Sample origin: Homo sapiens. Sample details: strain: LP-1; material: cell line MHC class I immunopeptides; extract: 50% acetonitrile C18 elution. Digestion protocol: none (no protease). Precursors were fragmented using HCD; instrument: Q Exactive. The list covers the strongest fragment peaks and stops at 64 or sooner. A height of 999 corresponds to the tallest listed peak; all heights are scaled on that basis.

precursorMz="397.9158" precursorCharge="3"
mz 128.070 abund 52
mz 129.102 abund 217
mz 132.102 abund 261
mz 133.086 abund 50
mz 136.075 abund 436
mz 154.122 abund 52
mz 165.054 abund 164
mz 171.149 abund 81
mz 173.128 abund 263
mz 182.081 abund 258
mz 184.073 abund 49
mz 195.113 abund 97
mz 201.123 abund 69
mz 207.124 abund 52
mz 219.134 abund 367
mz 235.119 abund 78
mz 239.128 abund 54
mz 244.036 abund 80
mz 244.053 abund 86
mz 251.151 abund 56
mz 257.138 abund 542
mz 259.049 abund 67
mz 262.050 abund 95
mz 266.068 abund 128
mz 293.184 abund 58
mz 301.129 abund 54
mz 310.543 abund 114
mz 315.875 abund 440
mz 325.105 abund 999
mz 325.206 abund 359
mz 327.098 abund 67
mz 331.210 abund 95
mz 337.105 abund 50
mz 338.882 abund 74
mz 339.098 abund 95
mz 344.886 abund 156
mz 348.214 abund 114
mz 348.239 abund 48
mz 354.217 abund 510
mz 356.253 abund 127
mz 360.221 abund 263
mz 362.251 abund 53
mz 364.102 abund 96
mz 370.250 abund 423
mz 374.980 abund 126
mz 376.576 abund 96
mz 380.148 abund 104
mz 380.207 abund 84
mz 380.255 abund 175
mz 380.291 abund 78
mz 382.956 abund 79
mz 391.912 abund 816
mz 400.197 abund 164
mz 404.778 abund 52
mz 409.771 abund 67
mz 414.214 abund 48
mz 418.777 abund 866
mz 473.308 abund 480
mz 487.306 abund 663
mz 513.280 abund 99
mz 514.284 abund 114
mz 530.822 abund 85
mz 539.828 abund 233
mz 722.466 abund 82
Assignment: RVRLTLPHSI, probability 90%
Elemental formula: C53H94N18O13
Theoretical neutral mass: 1190.7248 Da
Backbone bonds with an ion: 4 of 9
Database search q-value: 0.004
Source protein: Ribosomal L1 domain-containing protein 1 (RSL1D1, O76021)
Location: 79-88
Precursor neutral mass: 1190.726 Da
Labelled peaks: 132.102 [y1]; 219.134 [y2]; 370.250 [b6^2+]; 418.777 [b7^2+]; 487.306 [b8^2+]; 530.822 [b9^2+]; 201.123 [y2-H2O]; 722.466 [b6-NH3]; 409.771 [b7-H2O^2+]; 391.912 [precursor-H2O^3+]